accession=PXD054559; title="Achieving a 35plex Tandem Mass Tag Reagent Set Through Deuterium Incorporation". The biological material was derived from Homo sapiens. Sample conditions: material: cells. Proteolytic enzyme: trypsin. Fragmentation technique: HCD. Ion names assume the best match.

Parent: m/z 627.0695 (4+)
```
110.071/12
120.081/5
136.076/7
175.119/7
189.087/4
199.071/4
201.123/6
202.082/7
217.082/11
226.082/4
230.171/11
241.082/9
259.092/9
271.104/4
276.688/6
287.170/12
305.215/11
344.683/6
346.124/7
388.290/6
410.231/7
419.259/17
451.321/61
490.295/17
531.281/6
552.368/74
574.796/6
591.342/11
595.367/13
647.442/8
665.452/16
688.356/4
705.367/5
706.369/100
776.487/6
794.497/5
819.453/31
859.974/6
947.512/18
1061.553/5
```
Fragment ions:
189.087: internal TD-CO
199.071: internal TD-H2O
202.082: internal NS
217.082: internal TD
241.082: internal EE-H2O
259.092: internal EE
276.688: y2++
305.215: whole tag
346.124: internal SEE
419.259: b1
451.321: y1
490.295: b2
552.368: y2
591.342: b3
647.442: y3-H2O
665.452: y3
688.356: b4-H2O
706.369: b4
776.487: y4-H2O
794.497: y4
819.453: b5
947.512: b6
1061.553: b7
Possible identities:
1) (+304.21)-NATDLQNSSMSEEELTK(+304.21), probability 99%
Molecular formula: C91[13C]14H175N23[15N]4O40S
Precursor mass error: -2.9 ppm
Explained intensity: 78%
Backbone bonds with an ion: 11 of 16
Stretches of unproven order: S8-E13